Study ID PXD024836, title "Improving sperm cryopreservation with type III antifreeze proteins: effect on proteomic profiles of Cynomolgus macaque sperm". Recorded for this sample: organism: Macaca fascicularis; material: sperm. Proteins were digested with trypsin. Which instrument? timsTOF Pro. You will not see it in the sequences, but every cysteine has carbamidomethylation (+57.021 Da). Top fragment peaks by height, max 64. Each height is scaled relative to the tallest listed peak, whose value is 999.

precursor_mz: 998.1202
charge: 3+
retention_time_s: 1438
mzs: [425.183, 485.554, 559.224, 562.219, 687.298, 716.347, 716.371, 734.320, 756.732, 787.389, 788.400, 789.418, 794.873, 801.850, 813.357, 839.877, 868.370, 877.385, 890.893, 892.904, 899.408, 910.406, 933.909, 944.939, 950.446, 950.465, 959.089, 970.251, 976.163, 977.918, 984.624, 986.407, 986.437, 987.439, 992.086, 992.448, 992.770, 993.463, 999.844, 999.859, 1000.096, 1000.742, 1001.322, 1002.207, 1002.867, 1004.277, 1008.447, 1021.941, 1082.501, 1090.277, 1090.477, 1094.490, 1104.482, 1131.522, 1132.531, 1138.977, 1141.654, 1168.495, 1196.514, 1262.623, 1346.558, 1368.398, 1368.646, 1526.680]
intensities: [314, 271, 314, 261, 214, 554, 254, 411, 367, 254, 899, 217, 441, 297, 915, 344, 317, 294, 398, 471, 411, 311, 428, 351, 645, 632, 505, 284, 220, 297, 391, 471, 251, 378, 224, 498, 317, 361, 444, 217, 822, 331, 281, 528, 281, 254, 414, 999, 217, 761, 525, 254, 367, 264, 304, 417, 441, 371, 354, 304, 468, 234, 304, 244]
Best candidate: DQSETGLHKPCDVSAATSSAYAGGEGIQR
Chance of being right: 90%
Alternatives: none found
Formula: C122H194N38O48S
Theoretical neutral mass: 2991.3628 Da
Precursor mass error: -8.0 ppm
Intensity explained: 30%
Bond coverage: 10 of 28
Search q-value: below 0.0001
Neutral mass: 2991.339 Da
Residues whose order the peaks leave open: D1-L7, K9-P10, C11-V13, S14-A15, A16-T17, G23-R29
Fragment assignments:
* 716.371 = y7+
* 734.320 = b13++
* 787.389 = y8+
* 813.357 = b15++
* 839.877 = b16-H2O++
* 868.370 = b8+
* 890.893 = b17-NH3++
* 899.408 = b17++
* 933.909 = b18-H2O++
* 950.446 = y19++
* 950.465 = y9+
* 977.918 = b19-NH3++
* 986.437 = b19++
* 992.448 = precursor-NH3+++
* 1021.941 = b20++
* 1094.490 = b21-H2O++
* 1131.522 = y22++